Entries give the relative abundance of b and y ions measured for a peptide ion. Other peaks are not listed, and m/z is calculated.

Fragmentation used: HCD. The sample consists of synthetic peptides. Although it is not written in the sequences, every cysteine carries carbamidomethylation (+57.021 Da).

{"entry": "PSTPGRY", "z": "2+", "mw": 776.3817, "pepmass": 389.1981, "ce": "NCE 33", "x": [680.336, 593.304, 492.257, 395.204, 338.182, 286.140, 246.632, 185.092, 182.081], "I": [999, 330, 799, 100, 20, 10, 170, 180, 30], "annotation": ["y6", "y5", "y4", "y3", "y2", "b3", "y4++", "b2", "y1"]}

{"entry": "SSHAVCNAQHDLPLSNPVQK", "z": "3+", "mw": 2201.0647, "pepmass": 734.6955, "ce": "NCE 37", "x": [1320.575, 1247.674, 1207.491, 1110.615, 995.588, 955.405, 882.504, 866.397, 827.346, 809.376, 785.452, 765.860, 756.309, 709.318, 672.367, 660.791, 642.266, 604.249, 585.336, 546.736, 482.236, 471.293, 414.177, 383.167, 374.240, 312.130, 275.171, 147.113], "I": [220, 110, 180, 160, 230, 290, 869, 80, 270, 100, 60, 140, 140, 170, 240, 829, 100, 969, 150, 80, 509, 999, 70, 969, 90, 989, 490, 300], "annotation": ["b12", "y11", "b11", "y10", "y9", "b9", "y8", "b16++", "b8", "b15++", "y7", "b14++", "b7", "b13++", "y6", "b12++", "b6", "b11++", "y5", "b10++", "b5", "y4", "b8++", "b4", "y3", "b3", "y2", "y1"]}

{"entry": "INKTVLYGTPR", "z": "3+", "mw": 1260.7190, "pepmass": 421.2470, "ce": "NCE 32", "x": [906.504, 805.457, 706.388, 669.429, 593.304, 556.345, 517.803, 457.277, 430.241, 373.219, 356.229, 297.156, 272.172, 228.134, 175.119], "I": [260, 180, 230, 60, 999, 150, 10, 80, 989, 100, 80, 20, 240, 50, 120], "annotation": ["y8", "y7", "y6", "b6", "y5", "b5", "y9++", "b4", "y4", "y3", "b3", "y5++", "y2", "b2", "y1"]}

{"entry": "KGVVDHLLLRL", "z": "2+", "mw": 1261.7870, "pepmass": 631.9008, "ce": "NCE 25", "x": [1134.699, 1077.678, 978.609, 975.599, 879.541, 862.515, 764.514, 749.430, 627.455, 567.853, 566.353, 539.343, 514.371, 499.287, 489.808, 440.274, 401.287, 384.261, 382.761, 288.203, 285.192, 186.124, 132.102], "I": [210, 40, 270, 70, 390, 80, 679, 110, 200, 999, 430, 210, 170, 549, 100, 30, 130, 230, 30, 100, 200, 50, 170], "annotation": ["y10", "y9", "y8", "b9", "y7", "b8", "y6", "b7", "y5", "y10++", "b10++", "y9++", "y4", "b5", "y8++", "y7++", "y3", "b4", "y6++", "y2", "b3", "b2", "y1"]}

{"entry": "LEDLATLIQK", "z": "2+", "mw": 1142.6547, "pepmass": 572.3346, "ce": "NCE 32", "x": [1030.578, 901.535, 786.508, 756.414, 673.424, 643.330, 602.387, 501.340, 388.255, 358.161, 275.171, 243.134, 147.113], "I": [330, 999, 230, 30, 579, 50, 360, 170, 260, 579, 250, 519, 80], "annotation": ["y9", "y8", "y7", "b7", "y6", "b6", "y5", "y4", "y3", "b3", "y2", "b2", "y1"]}

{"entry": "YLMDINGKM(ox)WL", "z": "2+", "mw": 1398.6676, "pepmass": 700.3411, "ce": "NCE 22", "x": [1268.580, 1236.612, 1123.527, 1082.501, 992.487, 935.466, 877.460, 764.376, 750.349, 650.333, 636.306, 634.794, 618.809, 593.312, 562.267, 541.754, 523.222, 465.217, 408.195, 318.181, 277.155, 132.102], "I": [60, 50, 949, 599, 549, 140, 250, 639, 130, 310, 230, 529, 80, 60, 320, 80, 350, 110, 90, 330, 999, 110], "annotation": ["b10", "y10", "y9", "b9", "y8", "b8", "y7", "y6", "b6", "y5", "b5", "b10++", "y10++", "y4", "y9++", "b9++", "b4", "y3", "b3", "y2", "b2", "y1"]}

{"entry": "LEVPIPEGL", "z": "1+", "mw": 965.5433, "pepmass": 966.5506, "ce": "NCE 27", "x": [835.456, 778.435, 724.424, 625.356, 552.339, 528.303, 439.255, 415.219, 342.202, 243.134], "I": [20, 20, 60, 480, 150, 10, 110, 999, 80, 40], "annotation": ["b8", "b7", "y7", "y6", "b5", "y5", "b4", "y4", "b3", "b2"]}

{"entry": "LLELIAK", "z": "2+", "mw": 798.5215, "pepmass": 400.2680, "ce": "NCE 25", "x": [686.445, 573.361, 469.302, 444.318, 356.218, 343.726, 331.234, 227.175, 218.150, 147.113], "I": [539, 999, 30, 130, 130, 20, 90, 230, 150, 50], "annotation": ["y6", "y5", "b4", "y4", "b3", "y6++", "y3", "b2", "y2", "y1"]}

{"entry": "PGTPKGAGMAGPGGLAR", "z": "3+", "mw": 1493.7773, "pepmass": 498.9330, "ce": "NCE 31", "x": [1014.515, 957.493, 925.456, 886.456, 868.435, 829.435, 797.397, 698.394, 670.859, 666.357, 627.357, 620.335, 609.336, 571.809, 570.336, 540.269, 538.298, 481.277, 473.283, 463.232, 434.721, 416.262, 399.202, 359.240, 314.182, 305.171, 285.672, 256.129, 246.156, 175.119, 155.081], "I": [80, 10, 170, 60, 130, 40, 150, 320, 40, 80, 639, 210, 40, 60, 679, 10, 20, 20, 629, 10, 10, 140, 40, 30, 270, 40, 999, 130, 30, 100, 220], "annotation": ["y12", "y11", "b11", "y10", "b10", "y9", "b9", "y8", "y15++", "b8", "y7", "y14++", "b7", "y13++", "y6", "b13++", "b6", "b5", "y5", "b11++", "b10++", "y4", "b9++", "y3", "y7++", "b7++", "y6++", "b3", "y2", "y1", "b2"]}

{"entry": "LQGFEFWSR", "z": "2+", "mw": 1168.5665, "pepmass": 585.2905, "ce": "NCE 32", "x": [1056.490, 928.431, 871.410, 724.341, 595.299, 448.230, 299.171, 262.151, 242.150, 175.119], "I": [50, 999, 90, 140, 180, 100, 70, 70, 220, 40], "annotation": ["y8", "y7", "y6", "y5", "y4", "y3", "b3", "y2", "b2", "y1"]}